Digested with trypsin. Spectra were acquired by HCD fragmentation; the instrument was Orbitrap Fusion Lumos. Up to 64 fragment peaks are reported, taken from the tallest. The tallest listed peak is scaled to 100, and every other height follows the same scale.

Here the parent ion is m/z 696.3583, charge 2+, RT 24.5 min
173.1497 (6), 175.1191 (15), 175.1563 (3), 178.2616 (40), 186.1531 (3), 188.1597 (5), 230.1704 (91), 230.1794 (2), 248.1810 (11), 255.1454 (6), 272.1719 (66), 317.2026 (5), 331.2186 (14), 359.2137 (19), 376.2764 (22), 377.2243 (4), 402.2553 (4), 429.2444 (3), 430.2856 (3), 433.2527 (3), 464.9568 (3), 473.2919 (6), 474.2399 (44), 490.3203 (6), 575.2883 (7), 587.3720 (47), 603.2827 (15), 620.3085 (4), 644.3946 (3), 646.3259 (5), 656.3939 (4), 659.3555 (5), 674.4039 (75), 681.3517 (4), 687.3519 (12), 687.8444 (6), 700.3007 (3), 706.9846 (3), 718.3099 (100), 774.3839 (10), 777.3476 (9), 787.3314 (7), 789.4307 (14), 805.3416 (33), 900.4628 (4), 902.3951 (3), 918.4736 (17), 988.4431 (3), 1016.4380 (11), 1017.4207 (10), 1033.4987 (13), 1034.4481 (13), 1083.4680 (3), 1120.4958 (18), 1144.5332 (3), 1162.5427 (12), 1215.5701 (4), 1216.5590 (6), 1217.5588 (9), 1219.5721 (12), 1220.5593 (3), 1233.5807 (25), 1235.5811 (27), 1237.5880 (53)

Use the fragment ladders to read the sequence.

The neutral mass is 1390.702 Da for the 2+ precursor at m/z 696.3583.

From a start of water plus a proton (19.018), the y ions read from the C-terminal end:
y1 376.2764: +357.2586 = K(+229.16)
y2 490.3203: +114.0439 = N
y3 587.3720: +97.0517 = P
y4 674.4039: +87.0319 = S
y5 789.4307: +115.0268 = D
y6 918.4736: +129.0429 = E
y7 1033.4987: +115.0251 = D
Interval from the last y ion to the full peptide (MH+): 358.21 = E with the terminal +229.16

b ladder (N-terminus first), start = proton (1.007):
b1 359.2137: +358.2064 = E with the terminal +229.16
b2 474.2399: +115.0262 = D
b3 603.2827: +129.0428 = E
b4 718.3099: +115.0272 = D
b5 805.3416: +87.0317 = S
b6 902.3951: +97.0535 = P
b7 1016.4380: +114.0429 = N
Step from the final b ion to the whole peptide (MH+ - H2O): 357.26 = K(+229.16)

The peptide (tmt)-EDEDSPNK(tmt) is the match, with a theoretical mass of 1390.698 Da.

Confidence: 99%
What each peak is:
376.2764: y1
490.3203: y2
587.3720: y3
674.4039: y4
789.4307: y5
918.4736: y6
1033.4987: y7
359.2137: b1
474.2399: b2
603.2827: b3
718.3099: b4
805.3416: b5
902.3951: b6
1016.4380: b7
473.2919: y2-NH3
656.3939: y4-H2O
900.4628: y6-H2O
700.3007: b4-H2O
787.3314: b5-H2O
331.2186: a1
575.2883: a3
777.3476: a5
988.4431: a7
687.3519: parent-H2O++
687.8444: parent-NH3++
230.1704: intact tag